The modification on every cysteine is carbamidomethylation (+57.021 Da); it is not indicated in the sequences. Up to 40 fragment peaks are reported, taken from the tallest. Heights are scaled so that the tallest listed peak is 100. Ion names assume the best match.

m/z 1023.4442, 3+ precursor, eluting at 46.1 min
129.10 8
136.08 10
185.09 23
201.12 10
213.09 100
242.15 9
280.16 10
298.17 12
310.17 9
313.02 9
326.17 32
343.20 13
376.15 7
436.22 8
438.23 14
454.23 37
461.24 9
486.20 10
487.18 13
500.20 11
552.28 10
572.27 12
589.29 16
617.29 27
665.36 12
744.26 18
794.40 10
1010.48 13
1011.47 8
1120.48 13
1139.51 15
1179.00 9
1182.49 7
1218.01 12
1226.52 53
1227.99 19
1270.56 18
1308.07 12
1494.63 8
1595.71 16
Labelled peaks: 310.17 (y2 +YK); 438.23 (y4 +GA); 552.28 (y5 +N); 665.36 (y6 +L); 794.40 (y7 +E); 1010.48 (y9 +SE); 1139.51 (y10 +E); 1270.56 (y11 +M); 1494.63 (y13 +SH); 1595.71 (y14 +T); 1120.48 (y20(2+)); 1226.52 (y22(2+) +PD); 1308.07 (y23(2+) +Y); 213.09 (b2 +PD); 326.17 (b3 +I); 454.23 (b4 +Q); 617.29 (b5 +Y); 129.10 (y1-H2O); 1218.01 (y22-NH3(2+)); 436.22 (b4-H2O); 185.09 (a2); 298.17 (a3); 589.29 (a5); 242.15 (internal IQ); 376.15 (internal YPD); 500.20 (internal PDATD); 136.08 (imm(Y))
Matches:
  PDIQYPDATDEDITSHMESEELNGAYK (prob. 0.99)
PTMs: none; Calculated mass: 3067.3241 Da; Bond coverage: 15 of 26; Source protein: Osteopontin (SPP1, P10451); Position in protein: 177-203; Protein's organism: Homo sapiens; Precursor neutral mass: 3067.311 Da

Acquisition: This one is from Homo sapiens. The digesting enzyme was trypsin. Spectra were acquired by HCD fragmentation.